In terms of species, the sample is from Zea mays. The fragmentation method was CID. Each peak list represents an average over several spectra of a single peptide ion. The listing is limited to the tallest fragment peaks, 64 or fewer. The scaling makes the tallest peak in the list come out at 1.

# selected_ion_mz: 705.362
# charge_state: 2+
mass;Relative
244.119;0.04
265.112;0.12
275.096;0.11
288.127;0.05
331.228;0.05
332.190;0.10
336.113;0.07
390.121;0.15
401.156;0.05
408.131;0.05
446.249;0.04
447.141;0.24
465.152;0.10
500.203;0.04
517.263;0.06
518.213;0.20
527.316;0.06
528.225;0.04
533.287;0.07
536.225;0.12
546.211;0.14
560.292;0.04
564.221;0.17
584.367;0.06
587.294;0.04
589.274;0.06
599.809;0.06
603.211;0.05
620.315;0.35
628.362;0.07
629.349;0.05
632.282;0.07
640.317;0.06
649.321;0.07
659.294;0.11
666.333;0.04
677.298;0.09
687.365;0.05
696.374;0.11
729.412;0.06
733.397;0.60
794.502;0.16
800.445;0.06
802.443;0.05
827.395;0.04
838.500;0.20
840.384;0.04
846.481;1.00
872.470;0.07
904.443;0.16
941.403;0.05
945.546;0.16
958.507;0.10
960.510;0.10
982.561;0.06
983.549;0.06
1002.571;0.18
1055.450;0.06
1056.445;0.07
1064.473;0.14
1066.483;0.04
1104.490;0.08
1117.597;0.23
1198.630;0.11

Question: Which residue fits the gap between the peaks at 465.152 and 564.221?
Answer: The interval measures 99.069 and matches valine (V), residue mass 99.068.

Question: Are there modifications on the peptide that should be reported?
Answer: No, there is none to report.

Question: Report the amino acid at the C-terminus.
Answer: Lysine (K).

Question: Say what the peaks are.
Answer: 265.112 a(2), 275.096 b(2)-H2O, 331.228 y(3), 336.113 int YDG, 390.121 b(3)-H2O, 408.131 b(3), 446.249 y(4), 447.141 b(4)-H2O, 465.152 b(4), 533.287 y(5), 536.225 a(5), 546.211 b(5)-H2O, 564.221 b(5), 620.315 y(6), 659.294 b(6)-H2O, 677.298 b(6), 733.397 y(7), 846.481 y(8), 945.546 y(9), 1002.571 y(10), 1117.597 y(11)

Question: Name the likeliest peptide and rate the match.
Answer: EYDGVIISSDLAK
Match confidence: very strong
Other contenders: none found

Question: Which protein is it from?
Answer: Riboflavin biosynthesis protein PYRD, chloroplastic (PYRD, B6TRH4), residues 227 to 239.